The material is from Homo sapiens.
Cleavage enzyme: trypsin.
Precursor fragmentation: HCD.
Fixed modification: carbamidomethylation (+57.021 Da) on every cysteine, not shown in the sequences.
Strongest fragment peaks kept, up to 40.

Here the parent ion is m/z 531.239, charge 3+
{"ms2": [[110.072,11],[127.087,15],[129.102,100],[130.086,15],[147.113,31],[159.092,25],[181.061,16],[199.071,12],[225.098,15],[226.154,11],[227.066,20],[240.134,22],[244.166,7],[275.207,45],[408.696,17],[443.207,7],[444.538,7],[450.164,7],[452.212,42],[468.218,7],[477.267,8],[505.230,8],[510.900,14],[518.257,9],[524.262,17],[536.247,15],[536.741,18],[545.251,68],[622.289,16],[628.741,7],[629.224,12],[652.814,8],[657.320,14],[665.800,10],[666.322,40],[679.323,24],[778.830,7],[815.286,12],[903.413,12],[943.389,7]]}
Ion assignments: {"y1": 147.113, "y2": 275.207, "y4": 477.267, "y6": 679.323, "y7^2": 408.696, "y8": 903.413, "y8^2": 452.212, "y9^2": 545.251, "y11^2": 652.814, "y1-H2O": 129.102, "y1-NH3": 130.086, "y8-H2O^2": 443.207, "y9-H2O^2": 536.247, "y9-NH3^2": 536.741, "int(SH)": 225.098, "imm. H": 110.072, "imm. W": 159.092}
Assignment: [+43.0058]-EDSKWSHSDSDKK
P(correct): 0.99
Modified residues: carbamylation on the N-terminus; Calculated mass: 1590.6910 Da; Share of listed intensity explained: 61%; From protein: Corepressor interacting with RBPJ 1 (CIR1, Q86X95); Species: Homo sapiens; Residues the ladder does not order: E1-D2, S3-K4, S8-D9, S10-D11